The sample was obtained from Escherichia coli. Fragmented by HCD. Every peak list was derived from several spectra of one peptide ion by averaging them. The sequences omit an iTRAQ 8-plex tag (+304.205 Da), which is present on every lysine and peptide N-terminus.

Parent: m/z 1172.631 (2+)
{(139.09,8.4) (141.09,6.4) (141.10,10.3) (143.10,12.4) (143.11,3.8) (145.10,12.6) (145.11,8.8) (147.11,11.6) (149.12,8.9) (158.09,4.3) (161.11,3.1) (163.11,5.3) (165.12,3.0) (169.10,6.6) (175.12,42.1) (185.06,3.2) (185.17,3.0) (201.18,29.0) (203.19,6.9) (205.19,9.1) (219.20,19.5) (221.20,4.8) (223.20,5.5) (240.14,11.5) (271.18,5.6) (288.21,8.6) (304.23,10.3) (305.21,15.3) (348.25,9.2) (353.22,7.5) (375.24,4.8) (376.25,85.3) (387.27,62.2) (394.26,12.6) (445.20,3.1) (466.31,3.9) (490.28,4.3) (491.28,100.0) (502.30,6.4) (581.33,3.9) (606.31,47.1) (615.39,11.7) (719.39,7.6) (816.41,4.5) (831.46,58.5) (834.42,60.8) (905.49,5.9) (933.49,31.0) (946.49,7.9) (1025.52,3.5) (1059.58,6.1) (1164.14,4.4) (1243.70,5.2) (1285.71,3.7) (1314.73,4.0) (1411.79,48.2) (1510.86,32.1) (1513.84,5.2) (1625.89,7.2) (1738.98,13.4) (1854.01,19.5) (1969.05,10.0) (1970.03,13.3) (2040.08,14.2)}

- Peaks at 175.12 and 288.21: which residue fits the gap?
  Spacing 113.09 -> leucine or isoleucine (L/I), residue mass 113.08.

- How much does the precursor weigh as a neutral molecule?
  2343.247 Da, from (m/z − 1.00728) × 2.

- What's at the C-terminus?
  Arginine, R.

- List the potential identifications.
  AN[+0.9840]DIDVPAALIDSEIDVLR, probability 0.99

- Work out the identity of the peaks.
  - 141.10: internal PA-CO
- 158.09: y1-NH3
- 169.10: internal PA
- 175.12: y1
- 240.14: internal PAA
- 271.18: y2-NH3
- 288.21: y2
- 305.21: whole tag
- 348.25: a1
- 353.22: internal PAAL
- 376.25: b1
- 387.27: y3
- 445.20: internal IDSE
- 466.31: internal PAALI
- 491.28: b2
- 502.30: y4
- 581.33: internal PAALID
- 606.31: b3
- 615.39: y5
- 719.39: b4
- 816.41: b5-H2O
- 831.46: y7
- 834.42: b5
- 905.49: a6
- 933.49: b6
- 946.49: y8
- 1059.58: y9
- 1164.14: p-NH3^2
- 1243.70: y11
- 1285.71: b10
- 1314.73: y12
- 1411.79: y13
- 1510.86: y14
- 1625.89: y15
- 1738.98: y16
- 1854.01: y17
- 1969.05: y18
- 1970.03: y18 iso1